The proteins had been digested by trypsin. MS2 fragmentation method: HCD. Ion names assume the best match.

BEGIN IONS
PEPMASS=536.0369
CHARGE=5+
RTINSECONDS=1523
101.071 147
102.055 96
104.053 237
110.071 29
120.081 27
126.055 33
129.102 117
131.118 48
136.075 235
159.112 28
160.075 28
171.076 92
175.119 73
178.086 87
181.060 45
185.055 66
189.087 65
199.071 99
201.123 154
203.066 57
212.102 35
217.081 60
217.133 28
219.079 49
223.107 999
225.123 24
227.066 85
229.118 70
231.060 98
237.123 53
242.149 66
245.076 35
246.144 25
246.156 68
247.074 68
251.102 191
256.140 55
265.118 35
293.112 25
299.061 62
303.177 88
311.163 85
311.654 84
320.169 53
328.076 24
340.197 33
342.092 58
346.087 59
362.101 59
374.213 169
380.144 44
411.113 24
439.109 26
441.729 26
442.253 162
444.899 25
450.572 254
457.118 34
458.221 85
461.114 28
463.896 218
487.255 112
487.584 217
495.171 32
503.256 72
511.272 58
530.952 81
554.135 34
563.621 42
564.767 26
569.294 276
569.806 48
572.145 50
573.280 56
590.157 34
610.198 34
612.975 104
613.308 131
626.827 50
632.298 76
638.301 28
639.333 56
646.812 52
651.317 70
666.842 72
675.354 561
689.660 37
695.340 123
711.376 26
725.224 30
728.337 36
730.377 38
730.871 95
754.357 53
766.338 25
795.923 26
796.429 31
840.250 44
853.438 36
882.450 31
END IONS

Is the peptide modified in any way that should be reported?
None to report.

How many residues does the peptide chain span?
The peptide has 23 residues.

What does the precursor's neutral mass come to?
2675.148 Da, found by subtracting 1.00728 from the m/z and multiplying the difference by 5.

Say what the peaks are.
y1 +R: 175.119
y2 +A: 246.156
y3 +G: 303.177
y4 +A: 374.213
y5 +H: 511.272
y5^2: 256.140
y6 +Q: 639.333
y6^2: 320.169
y7 +D: 754.357
y8 +K: 882.450
y8^2: 441.729
y10^2 +KQ: 569.806
y11^2 +N: 626.827
y12^2 +P: 675.354
y12^3: 450.572
y14^2 +LQ: 795.923
y14^3: 530.952
y15^2 +D: 853.438
y15^3: 569.294
y16^3 +M: 612.975
y17^3 +D: 651.317
y18^3 +D: 689.660
y20^3 +DD: 766.338
b2 +SY: 251.102
b3 +E: 380.144
b4 +D: 495.171
b5 +D: 610.198
b6 +D: 725.224
b7 +D: 840.250
y6-NH3^2: 311.654
y12-NH3^2: 666.842
y13-H2O^2: 730.377
y13-NH3^2: 730.871
a2: 223.107
internal-DL-CO: 201.123
internal-DD-CO: 203.066
internal-PN: 212.102
internal-ED-CO: 217.081
internal-DM-CO: 219.079
internal-ED-H2O: 227.066
internal-DL: 229.118
internal-DD: 231.060
internal-LQ: 242.149
internal-ED: 245.076
internal-DM: 247.074
internal-YE-CO: 265.118
internal-YE: 293.112
internal-PNK: 340.197
internal-DDD: 346.087
internal-DDM: 362.101
internal-DDDD: 461.114
internal-PNKQKD: 711.376
immonium Q: 101.071
immonium E: 102.055
immonium M: 104.053
immonium H: 110.071
immonium Y: 136.075
y16^3+i: 613.308
y14^2+i: 796.429

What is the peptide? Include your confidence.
{"SYEDDDDMDLQPNKQKDQHAGAR": "confident"}

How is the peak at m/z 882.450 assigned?
The signal at m/z 882.450 is annotated y8: the last 8 residues (KDQHAGAR), charge 1+.